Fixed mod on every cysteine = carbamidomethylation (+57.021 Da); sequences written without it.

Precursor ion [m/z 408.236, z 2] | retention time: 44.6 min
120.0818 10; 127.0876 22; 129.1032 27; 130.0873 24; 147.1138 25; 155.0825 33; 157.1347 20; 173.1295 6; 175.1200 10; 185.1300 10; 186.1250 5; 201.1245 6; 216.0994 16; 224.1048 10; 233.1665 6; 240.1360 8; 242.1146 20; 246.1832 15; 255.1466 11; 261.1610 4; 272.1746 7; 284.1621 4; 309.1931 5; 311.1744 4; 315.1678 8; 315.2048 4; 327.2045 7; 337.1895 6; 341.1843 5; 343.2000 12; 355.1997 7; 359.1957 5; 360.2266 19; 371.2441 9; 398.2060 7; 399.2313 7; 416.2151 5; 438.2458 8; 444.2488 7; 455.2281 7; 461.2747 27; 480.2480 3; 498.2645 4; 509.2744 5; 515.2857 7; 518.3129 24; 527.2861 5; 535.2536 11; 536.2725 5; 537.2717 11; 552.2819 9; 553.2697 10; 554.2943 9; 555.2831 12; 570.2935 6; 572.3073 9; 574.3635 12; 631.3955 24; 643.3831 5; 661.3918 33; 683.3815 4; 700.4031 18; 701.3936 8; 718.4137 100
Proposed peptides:
- PGSLTNVK (high)
PTMs: none; Molecular formula: C35H62N10O12; Calculated mass: 814.4549 Da; Bonds covered: 7 of 7; Protein: Serine/threonine-protein kinase B-raf (BRAF, P15056); Location: 407-414; Protein's organism: Homo sapiens; Observed mass: 814.457 Da; Order taken from the database: none
Fragment ions:
| m/z | ion |
|---|---|
| 127.0876 | a2 |
| 129.1032 | y1-H2O |
| 130.0873 | y1-NH3 |
| 147.1138 | y1 |
| 155.0825 | b2 |
| 173.1295 | internal SL-CO |
| 201.1245 | internal SL |
| 216.0994 | internal TN |
| 224.1048 | b3-H2O |
| 242.1146 | b3 |
| 246.1832 | y2 |
| 315.1678 | internal TNV |
| 327.2045 | a4 |
| 337.1895 | b4-H2O |
| 343.2000 | y3-NH3 |
| 355.1997 | b4 |
| 359.1957 | internal GSLT |
| 360.2266 | y3 |
| 399.2313 | precursor-H2O++ |
| 416.2151 | internal SLTN |
| 444.2488 | y4-NH3 |
| 461.2747 | y4 |
| 552.2819 | b6-H2O |
| 553.2697 | b6-NH3 |
| 570.2935 | b6 |
| 574.3635 | y5 |
| 643.3831 | y6-H2O |
| 661.3918 | y6 |
| 700.4031 | y7-H2O |
| 701.3936 | y7-NH3 |
| 718.4137 | y7 |

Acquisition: This one is from Homo sapiens. Dissociation method: HCD.